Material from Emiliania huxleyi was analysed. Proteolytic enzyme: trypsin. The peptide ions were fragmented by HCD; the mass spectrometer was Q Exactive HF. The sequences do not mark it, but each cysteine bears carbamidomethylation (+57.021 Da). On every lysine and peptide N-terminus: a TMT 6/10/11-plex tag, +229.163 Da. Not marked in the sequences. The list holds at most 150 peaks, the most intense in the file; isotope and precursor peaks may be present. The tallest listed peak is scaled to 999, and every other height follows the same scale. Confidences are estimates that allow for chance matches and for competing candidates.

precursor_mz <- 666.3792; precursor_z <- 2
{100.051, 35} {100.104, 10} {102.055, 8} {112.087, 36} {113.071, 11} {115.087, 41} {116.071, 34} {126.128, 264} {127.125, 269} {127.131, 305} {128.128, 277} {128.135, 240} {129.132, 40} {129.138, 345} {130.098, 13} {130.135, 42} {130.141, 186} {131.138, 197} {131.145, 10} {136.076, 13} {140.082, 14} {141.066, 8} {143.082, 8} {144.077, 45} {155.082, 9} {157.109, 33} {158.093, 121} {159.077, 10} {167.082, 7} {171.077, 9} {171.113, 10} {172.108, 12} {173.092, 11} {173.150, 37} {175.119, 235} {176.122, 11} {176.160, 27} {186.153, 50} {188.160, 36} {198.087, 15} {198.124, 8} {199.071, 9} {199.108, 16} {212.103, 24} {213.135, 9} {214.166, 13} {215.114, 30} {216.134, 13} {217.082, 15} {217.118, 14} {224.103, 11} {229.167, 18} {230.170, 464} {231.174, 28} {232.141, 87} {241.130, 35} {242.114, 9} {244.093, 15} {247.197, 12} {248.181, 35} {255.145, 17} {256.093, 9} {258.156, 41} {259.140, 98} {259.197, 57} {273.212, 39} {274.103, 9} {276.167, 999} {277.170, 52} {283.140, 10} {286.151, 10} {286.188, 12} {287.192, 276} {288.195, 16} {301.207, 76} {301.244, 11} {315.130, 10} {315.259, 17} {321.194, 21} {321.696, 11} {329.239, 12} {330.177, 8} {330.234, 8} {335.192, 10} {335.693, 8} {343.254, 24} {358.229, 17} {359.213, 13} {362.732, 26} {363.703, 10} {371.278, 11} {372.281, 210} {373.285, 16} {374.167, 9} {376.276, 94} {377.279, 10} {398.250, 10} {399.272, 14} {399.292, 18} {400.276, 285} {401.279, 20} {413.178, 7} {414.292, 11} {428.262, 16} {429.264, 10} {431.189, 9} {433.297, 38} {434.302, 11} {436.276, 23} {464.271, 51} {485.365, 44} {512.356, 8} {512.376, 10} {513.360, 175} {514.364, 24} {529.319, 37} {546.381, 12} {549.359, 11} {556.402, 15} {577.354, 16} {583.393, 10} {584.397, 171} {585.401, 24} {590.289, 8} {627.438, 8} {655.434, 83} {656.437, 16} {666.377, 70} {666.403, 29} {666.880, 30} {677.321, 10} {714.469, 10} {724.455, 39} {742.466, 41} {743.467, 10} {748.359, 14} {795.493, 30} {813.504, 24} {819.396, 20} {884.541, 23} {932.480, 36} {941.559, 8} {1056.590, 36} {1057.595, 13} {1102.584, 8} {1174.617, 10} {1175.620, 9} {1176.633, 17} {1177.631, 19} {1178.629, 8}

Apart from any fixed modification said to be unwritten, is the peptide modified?
The answer is no.

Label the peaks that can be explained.
  175.119 y1 +R
  276.167 y2 +T
  590.289 y6
  677.321 y7 +S
  748.359 y8 +A
  819.396 y9 +A
  932.480 y10 +I
  287.192 b1 +G
  400.276 b2 +I
  513.360 b3 +I
  584.397 b4 +A
  655.434 b5 +A
  742.466 b6 +S
  813.504 b7 +A
  884.541 b8 +A
  941.559 b9 +G
  1056.590 b10 +D
  157.109 y1-H2O
  158.093 y1-NH3
  258.156 y2-H2O
  259.140 y2-NH3
  374.167 y3-NH3
  431.189 y4-NH3
  724.455 b6-H2O
  795.493 b7-H2O
  259.197 a1
  372.281 a2
  485.365 a3
  556.402 a4
  627.438 a5
  714.469 a6
  666.377 precursor++
  115.087 internal-AA-CO
  141.066 internal-AS-H2O
  143.082 internal-AA
  159.077 internal-AS
  199.071 internal-DT-H2O
  217.082 internal-DT
  244.093 internal-AGD
  256.093 internal-GDT-H2O
  274.103 internal-GDT
  315.130 internal-AAGD
  112.087 imm(R-NH3)
  230.170 intact tag
  126.128 tag reporter
  127.125 tag reporter
  127.131 tag reporter
  128.128 tag reporter
  128.135 tag reporter
  129.132 tag reporter
  129.138 tag reporter
  130.135 tag reporter
  130.141 tag reporter
  131.138 tag reporter
  131.145 tag reporter
  176.122 y1 isotope
  231.174 intact tag isotope
  277.170 y2 isotope
  288.195 b1 isotope
  373.285 a2 isotope
  401.279 b2 isotope
  514.364 b3 isotope
  585.401 b4 isotope
  656.437 b5 isotope
  666.880 precursor++ isotope
  743.467 b6 isotope
  1057.595 b10 isotope

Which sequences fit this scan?
GIIAASAAGDTR [high, 99%]

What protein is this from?
Tr-type G domain-containing protein (EHUX00137_LOCUS26788, A0A6U8P4X7), residues 44 to 55; the same sequence is also encoded elsewhere (other genes: 2).

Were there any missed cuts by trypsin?
Count: 0.

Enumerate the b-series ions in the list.
b1, b2, b3, b4, b5, b6, b7, b8, b9 and b10.